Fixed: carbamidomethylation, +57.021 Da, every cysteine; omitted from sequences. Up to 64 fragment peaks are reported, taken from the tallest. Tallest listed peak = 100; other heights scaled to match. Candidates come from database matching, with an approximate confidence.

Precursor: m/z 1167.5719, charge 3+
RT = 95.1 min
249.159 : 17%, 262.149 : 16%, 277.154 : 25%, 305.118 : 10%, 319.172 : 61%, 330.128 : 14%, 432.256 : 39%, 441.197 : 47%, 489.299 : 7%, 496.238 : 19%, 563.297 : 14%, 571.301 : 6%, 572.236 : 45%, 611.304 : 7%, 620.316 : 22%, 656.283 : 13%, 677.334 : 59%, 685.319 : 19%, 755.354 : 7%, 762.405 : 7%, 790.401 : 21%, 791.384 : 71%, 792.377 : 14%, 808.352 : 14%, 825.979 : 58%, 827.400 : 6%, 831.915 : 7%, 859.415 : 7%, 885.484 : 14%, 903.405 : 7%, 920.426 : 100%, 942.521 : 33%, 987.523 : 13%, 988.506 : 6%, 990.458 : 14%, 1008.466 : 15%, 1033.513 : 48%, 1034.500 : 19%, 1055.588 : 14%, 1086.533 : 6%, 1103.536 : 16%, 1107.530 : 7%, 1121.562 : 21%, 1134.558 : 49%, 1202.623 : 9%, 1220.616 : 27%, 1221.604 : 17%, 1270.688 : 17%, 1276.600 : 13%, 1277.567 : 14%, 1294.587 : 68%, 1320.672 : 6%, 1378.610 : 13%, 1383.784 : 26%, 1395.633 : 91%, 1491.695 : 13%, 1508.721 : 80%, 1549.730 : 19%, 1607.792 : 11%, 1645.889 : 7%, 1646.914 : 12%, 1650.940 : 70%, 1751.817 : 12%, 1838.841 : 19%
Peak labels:
mz,ion
262.149,y2 +SR
319.172,y3 +G
432.256,y4 +L
563.297,y5 +M
620.316,y6 +G
677.334,y7 +G
791.384,y8 +N
920.426,y9 +E
1033.513,y10 +I
1134.558,y11 +T
1294.587,y12 +C
1395.633,y13 +T
1508.721,y14 +L
1607.792,y15 +V
1751.817,y17 +GS
1838.841,y18 +S
277.154,b2 +IY
790.401,b7
1008.466,b9 +MS
1121.562,b10 +L
1220.616,b11 +V
1549.730,b14 +VDD
903.405,y9-NH3
1276.600,y12-H2O
1277.567,y12-NH3
1378.610,y13-NH3
1491.695,y14-NH3
990.458,b9-H2O
1103.536,b10-H2O
1202.623,b11-H2O
249.159,a2
762.405,a7
330.128,int. VDD
Candidate peptides:
* IYLDDGLMSLVVDDISGSVLTCTIENGGMLGSR | 99%
Modifications: only the fixed ones
Chemical formula: C148H246N38O53S3
Theoretical neutral mass: 3499.6885 Da
Mass error: +1.5 ppm
Cleavages seen: 22 of 32
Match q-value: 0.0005
Measured neutral mass: 3499.694 Da
Order not shown by the fragments: I1-Y2, L3-L7, M8-S9, V12-D14, G17-S18, S32-R33

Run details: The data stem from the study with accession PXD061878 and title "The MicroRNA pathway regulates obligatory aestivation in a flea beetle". Taxonomy: Psylliodes chrysocephalus. Sample details: material: whole body, adult females (pool of 4). Peptides were produced with trypsin as the protease. Note that the data were acquired on Q Exactive with HCD fragmentation.